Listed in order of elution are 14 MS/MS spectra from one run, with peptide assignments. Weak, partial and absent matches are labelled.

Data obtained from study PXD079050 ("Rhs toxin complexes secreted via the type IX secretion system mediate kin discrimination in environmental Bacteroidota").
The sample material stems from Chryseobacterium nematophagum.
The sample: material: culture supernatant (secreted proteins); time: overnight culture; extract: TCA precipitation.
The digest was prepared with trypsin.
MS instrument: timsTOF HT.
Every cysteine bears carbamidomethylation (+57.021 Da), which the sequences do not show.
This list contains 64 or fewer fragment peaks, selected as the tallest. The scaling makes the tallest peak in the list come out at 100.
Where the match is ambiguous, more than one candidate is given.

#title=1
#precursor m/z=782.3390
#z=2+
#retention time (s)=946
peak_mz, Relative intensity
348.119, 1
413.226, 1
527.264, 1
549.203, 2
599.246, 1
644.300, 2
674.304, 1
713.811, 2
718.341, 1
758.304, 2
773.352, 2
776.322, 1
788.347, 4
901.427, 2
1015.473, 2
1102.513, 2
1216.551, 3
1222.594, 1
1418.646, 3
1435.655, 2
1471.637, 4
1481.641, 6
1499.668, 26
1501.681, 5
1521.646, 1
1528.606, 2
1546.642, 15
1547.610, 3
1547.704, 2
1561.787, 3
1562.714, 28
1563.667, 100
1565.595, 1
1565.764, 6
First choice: M[+15.9949]EANSNLNM[+15.9949]NHTR, 0.90
What each peak is:
mz,ion
348.119,b3
413.226,y3
527.264,y4
549.203,b5
599.246,b6-CH4SO
644.300,y11 2+
674.304,y5
758.304,b7-H2O
776.322,b7
788.347,y6
901.427,y7
1015.473,y8
1102.513,y9
1216.551,y10
1563.667,prec

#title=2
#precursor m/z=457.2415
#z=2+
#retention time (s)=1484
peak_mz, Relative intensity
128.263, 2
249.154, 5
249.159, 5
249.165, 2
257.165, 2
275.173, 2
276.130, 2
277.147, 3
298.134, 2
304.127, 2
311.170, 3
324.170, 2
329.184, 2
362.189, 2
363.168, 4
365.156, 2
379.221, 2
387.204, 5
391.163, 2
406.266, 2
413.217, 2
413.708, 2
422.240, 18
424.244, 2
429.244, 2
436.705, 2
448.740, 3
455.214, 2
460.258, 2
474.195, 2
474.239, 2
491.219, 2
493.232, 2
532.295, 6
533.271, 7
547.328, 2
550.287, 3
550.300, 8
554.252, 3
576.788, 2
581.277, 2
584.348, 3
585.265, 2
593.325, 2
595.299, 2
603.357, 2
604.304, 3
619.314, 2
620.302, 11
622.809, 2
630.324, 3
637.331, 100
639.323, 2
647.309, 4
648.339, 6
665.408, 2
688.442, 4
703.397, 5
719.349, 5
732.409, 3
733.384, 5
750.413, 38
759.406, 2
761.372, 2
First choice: YLSQFQK, 0.99
What each peak is:
mz,ion
249.159,a2
275.173,y2
311.170,LSQ-H2O internal
329.184,LSQ internal
363.168,SQF internal
422.240,y3
474.239,b4-H2O
533.271,y4-NH3
550.300,y4
619.314,y5-H2O
620.302,y5-NH3
637.331,y5
639.323,b5
732.409,y6-H2O
733.384,y6-NH3
750.413,y6

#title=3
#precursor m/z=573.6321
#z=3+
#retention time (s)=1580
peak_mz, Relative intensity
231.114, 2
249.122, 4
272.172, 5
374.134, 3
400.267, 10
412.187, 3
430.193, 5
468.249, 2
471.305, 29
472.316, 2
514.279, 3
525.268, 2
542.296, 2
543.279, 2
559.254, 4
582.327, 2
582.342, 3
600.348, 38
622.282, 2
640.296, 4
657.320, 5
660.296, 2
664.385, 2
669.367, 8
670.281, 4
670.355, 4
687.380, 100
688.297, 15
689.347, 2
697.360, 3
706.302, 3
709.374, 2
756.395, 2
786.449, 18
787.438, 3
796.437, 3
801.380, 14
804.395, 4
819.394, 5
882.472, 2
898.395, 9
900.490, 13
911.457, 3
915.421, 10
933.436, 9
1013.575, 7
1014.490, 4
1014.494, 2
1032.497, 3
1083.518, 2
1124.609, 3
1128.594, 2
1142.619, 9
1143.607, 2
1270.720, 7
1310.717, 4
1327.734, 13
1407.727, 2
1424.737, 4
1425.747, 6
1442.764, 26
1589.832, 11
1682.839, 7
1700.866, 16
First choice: EFNGKELNVSEAKPR as its M+1 isotope, 0.90
What each peak is:
mz,ion
249.122,a2
272.172,y2
374.134,b3-NH3
400.267,y3
430.193,NVSE internal
471.305,y4
559.254,b5-NH3
582.342,y5-H2O
600.348,y5
669.367,y6-H2O
670.355,y6-NH3
687.380,y6
688.297,b6-NH3
786.449,y7
801.380,b7-NH3
900.490,y8
915.421,b8-NH3
1013.575,y9
1014.490,b9-NH3
1124.609,y10-H2O
1142.619,y10
1270.720,y11
1310.717,y12-NH3
1327.734,y12

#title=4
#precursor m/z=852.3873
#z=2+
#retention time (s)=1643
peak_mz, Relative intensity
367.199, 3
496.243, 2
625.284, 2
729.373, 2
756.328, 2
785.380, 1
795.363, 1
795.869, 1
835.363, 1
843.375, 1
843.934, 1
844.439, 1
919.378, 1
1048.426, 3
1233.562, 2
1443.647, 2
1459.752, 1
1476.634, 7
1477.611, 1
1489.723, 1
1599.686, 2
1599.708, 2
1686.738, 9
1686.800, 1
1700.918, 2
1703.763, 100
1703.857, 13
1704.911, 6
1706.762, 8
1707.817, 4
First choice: NLNEGKEYMEEYGK, 0.90
What each peak is:
mz,ion
367.199,y3
496.243,y4
625.284,y5
756.328,y6
785.380,b7
795.363,y13 2+
795.869,y13 2+ M+1
843.375,prec-H2O 2+
919.378,y7
1048.426,y8
1233.562,y10
1476.634,y12
1703.763,prec

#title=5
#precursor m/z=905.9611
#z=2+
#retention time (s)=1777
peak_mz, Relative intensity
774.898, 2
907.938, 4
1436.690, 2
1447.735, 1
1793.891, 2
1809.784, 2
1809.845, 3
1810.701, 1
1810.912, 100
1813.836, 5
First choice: VYTGADKSTEALAEVEK, 0.60
What each peak is:
mz,ion
774.898,y15 2+
1436.690,b14
1447.735,y14
1810.912,prec

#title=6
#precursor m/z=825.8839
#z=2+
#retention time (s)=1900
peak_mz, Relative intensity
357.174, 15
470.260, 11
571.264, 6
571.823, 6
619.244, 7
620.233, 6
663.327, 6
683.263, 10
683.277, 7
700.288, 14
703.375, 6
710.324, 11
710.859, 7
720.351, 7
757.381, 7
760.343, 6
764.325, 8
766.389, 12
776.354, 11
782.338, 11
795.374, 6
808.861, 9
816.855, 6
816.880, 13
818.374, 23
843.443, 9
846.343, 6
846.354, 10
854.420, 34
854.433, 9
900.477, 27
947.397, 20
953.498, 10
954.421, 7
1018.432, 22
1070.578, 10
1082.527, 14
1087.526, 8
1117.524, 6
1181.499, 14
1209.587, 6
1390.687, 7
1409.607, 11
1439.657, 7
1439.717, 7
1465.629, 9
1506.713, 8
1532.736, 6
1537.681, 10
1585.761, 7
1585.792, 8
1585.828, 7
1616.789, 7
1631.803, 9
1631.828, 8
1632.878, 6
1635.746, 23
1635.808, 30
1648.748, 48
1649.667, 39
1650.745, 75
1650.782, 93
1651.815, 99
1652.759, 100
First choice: IQDLYATYM[+15.9949]NM[+15.9949]QK, 0.90
What each peak is:
mz,ion
357.174,b3
470.260,b4
683.277,y5
760.343,y12-H2O 2+
816.880,prec-H2O 2+
846.354,y6
947.397,y7
1018.432,y8
1181.499,y9
1409.607,y11
1537.681,y12
1650.745,prec

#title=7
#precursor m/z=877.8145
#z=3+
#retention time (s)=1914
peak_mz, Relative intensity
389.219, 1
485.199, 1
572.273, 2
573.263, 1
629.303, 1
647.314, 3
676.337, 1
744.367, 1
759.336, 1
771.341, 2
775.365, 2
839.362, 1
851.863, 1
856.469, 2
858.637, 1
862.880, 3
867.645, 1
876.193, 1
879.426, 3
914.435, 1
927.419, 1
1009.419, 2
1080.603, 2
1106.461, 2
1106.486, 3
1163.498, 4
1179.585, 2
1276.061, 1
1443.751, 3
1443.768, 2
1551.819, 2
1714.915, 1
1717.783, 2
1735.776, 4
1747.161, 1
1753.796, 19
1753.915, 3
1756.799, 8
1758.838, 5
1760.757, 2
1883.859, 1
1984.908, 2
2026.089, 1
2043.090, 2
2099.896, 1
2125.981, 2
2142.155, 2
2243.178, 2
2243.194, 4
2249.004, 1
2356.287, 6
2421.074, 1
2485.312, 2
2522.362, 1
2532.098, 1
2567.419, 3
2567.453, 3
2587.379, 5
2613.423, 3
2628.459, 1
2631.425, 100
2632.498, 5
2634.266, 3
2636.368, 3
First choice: M[+15.9949]KITVQSIGLTPHEPLESHIEKK, 0.90
What each peak is:
mz,ion
389.219,b3
1080.603,y9
1443.751,y12
1551.819,b14
1714.915,y15
2043.090,y18
2142.155,y19
2243.194,y20
2356.287,y21
2485.312,b22
2631.425,prec

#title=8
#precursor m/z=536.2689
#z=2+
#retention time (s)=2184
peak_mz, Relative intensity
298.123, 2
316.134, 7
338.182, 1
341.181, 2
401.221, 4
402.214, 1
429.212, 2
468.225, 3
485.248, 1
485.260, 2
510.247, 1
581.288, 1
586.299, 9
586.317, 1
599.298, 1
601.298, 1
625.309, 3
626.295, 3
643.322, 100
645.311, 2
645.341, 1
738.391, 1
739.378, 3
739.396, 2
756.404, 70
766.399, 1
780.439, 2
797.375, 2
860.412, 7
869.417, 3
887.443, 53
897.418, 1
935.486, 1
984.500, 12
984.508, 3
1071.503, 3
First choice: SPMIGTFYR, 0.99
What each peak is:
mz,ion
298.123,b3-H2O
316.134,b3
338.182,y2
401.221,a4
429.212,b4
468.225,b5-H2O
485.248,y3
586.299,y4
625.309,y5-H2O
626.295,y5-NH3
643.322,y5
738.391,y6-H2O
739.378,y6-NH3
756.404,y6
869.417,a8
887.443,y7
897.418,b8
984.500,y8

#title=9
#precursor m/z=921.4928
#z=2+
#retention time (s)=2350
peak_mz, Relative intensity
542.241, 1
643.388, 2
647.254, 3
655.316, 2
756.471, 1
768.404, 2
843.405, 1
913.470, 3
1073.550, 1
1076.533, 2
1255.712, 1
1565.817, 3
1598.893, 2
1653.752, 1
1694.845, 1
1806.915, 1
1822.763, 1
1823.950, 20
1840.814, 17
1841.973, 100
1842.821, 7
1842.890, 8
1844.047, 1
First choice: QDITEKENQINALLGR, 0.90
What each peak is:
mz,ion
643.388,y6
756.471,y7
1255.712,y11
1598.893,y14
1841.973,prec

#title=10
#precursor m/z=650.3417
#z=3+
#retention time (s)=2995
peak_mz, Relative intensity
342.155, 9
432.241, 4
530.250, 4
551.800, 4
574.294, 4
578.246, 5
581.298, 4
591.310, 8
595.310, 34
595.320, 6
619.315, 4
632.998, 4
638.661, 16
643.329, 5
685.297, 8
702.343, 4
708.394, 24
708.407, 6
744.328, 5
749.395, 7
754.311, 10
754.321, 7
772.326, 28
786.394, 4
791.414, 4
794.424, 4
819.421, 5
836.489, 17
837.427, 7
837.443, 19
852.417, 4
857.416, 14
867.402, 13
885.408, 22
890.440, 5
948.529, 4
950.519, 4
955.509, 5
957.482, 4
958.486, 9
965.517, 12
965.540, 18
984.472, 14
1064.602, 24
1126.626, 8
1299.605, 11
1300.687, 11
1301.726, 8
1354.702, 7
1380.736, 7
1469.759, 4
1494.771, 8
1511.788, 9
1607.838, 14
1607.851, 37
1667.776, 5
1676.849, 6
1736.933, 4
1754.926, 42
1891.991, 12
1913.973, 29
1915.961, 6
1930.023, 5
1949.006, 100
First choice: GHFLDDSLVEKLYGEVK, 0.99
What each peak is:
mz,ion
342.155,b3
432.241,y4
595.310,y5
685.297,b6
708.394,y6
744.328,a7
754.311,b7-H2O
772.326,b7
836.489,y7
852.417,b15 2+
857.416,a8
867.402,b8-H2O
885.408,b8
965.540,y8
984.472,b9
1064.602,y9
1354.702,b12
1494.771,y13
1607.851,y14
1736.933,y15-H2O
1754.926,y15
1891.991,y16
1949.006,prec

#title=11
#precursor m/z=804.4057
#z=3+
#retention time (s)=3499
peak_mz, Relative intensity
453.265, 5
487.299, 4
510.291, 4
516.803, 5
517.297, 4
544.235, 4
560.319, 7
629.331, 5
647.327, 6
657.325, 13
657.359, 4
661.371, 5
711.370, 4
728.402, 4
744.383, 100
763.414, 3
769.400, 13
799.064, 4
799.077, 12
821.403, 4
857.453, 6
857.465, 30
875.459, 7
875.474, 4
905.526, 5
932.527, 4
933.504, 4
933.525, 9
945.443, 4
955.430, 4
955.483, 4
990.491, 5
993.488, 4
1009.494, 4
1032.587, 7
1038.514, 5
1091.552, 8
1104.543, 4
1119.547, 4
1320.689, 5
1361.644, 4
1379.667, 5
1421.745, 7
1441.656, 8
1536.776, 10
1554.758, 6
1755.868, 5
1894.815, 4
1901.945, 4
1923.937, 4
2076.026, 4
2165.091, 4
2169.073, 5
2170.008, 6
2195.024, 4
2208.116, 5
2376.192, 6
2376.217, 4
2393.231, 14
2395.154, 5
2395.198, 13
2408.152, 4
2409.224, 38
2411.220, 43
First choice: LWDEIINAGENEGIIPCGLAAR, 0.90
What each peak is:
mz,ion
487.299,y5
544.235,b4
629.331,a5
647.327,y6
657.325,b5
744.383,y7
821.403,y16 2+
857.465,y8
955.483,b8
990.491,y19-NH3 2+
1441.656,b13
1554.758,b14

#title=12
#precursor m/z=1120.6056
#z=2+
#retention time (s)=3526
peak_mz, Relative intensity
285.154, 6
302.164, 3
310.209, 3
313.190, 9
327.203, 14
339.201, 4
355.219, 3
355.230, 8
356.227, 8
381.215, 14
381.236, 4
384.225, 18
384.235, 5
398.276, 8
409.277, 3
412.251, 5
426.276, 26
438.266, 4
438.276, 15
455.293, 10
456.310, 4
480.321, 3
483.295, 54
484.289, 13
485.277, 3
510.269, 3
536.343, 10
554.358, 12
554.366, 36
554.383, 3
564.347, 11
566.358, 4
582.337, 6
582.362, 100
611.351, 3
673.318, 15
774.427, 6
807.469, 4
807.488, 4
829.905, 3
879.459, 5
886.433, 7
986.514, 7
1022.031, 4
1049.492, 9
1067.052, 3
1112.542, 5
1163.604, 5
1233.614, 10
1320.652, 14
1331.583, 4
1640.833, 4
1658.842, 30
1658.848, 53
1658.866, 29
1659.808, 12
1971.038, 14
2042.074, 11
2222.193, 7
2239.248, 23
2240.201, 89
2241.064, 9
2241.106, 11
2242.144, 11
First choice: VVAGVGVPQLSAIYNVYEYAK, 0.99
What each peak is:
mz,ion
285.154,AGVG internal
313.190,GVGV internal
327.203,b4
339.201,PQL internal
381.215,y3
398.276,a5
426.276,b5
483.295,b6
554.366,a7
564.347,b7-H2O
582.362,b7
673.318,y5
807.469,b9
879.459,y15 2+
886.433,y7
1049.492,y8
1233.614,y10
1320.652,y11
1640.833,y14-H2O
1658.842,y14
1971.038,y18
2042.074,y19
2240.201,prec

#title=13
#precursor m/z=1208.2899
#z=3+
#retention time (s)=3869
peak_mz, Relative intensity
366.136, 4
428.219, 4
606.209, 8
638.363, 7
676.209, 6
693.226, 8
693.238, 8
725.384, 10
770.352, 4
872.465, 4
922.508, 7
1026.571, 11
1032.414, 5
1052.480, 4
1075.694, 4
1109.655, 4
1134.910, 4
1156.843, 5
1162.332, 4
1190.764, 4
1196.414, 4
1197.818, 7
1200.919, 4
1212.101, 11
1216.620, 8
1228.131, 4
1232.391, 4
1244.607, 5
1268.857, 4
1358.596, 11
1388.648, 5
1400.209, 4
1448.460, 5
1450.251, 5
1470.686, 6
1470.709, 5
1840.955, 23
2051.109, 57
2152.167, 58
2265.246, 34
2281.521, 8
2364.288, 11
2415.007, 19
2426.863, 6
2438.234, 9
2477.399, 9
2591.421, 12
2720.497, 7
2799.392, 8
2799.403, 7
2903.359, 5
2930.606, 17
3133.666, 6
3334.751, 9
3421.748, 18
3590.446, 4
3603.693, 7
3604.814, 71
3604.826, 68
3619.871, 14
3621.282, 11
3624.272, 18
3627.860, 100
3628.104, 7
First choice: SNSSDDSPLENLVLTPLPDGTYKELLVSYNLTK, 0.99
What each peak is:
mz,ion
606.209,b6
638.363,y5
676.209,b7-NH3
693.238,b7
725.384,y6
872.465,y15 2+
1032.414,b10
1358.596,b13
1400.209,b26 2+
1840.955,y16
2051.109,y18
2152.167,y19
2265.246,y20
2364.288,y21
2477.399,y22
2591.421,y23
2720.497,y24
2799.392,b26
2930.606,y26
3334.751,y30
3421.748,y31

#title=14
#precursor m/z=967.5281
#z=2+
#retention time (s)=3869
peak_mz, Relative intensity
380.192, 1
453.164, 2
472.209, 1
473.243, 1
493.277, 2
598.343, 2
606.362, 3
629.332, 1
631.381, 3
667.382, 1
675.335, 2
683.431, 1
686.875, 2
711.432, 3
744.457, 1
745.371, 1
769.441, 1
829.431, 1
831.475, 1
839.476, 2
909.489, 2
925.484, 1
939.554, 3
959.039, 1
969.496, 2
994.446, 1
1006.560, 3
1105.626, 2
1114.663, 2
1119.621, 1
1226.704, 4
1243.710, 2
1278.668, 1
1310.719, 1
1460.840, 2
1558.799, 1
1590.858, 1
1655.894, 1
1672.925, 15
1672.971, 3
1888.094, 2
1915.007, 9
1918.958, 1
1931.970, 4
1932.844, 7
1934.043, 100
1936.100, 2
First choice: NFPDNKLVDFLQSIGVK, 0.90
What each peak is:
mz,ion
631.381,y6
744.457,y7
829.431,b7
1006.560,y9
1105.626,y10
1460.840,y13
1655.894,y15-NH3
1672.925,y15
1934.043,prec